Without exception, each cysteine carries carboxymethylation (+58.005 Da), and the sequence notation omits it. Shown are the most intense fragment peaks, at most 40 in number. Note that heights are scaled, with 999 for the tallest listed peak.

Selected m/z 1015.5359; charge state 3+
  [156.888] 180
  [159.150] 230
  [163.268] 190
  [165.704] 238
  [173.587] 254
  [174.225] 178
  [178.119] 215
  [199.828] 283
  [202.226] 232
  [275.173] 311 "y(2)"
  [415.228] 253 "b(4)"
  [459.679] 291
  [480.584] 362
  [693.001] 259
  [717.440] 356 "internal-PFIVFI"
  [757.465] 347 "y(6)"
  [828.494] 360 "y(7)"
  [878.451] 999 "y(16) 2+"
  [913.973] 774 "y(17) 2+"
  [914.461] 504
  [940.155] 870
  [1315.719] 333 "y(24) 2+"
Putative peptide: TAELSPFIVFIAPTDQGAQTEALQQLQK (possible, 60%); none of these (possible, 40%)
Observed mass: 3043.586 Da

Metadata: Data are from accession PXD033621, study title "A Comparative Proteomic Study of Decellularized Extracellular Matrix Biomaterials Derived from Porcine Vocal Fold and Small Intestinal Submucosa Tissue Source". Sample organism: Sus scrofa. Sample conditions: material: vocal fold; treatment: decellularized. Digestion: trypsin. Spectra were acquired on Orbitrap Fusion.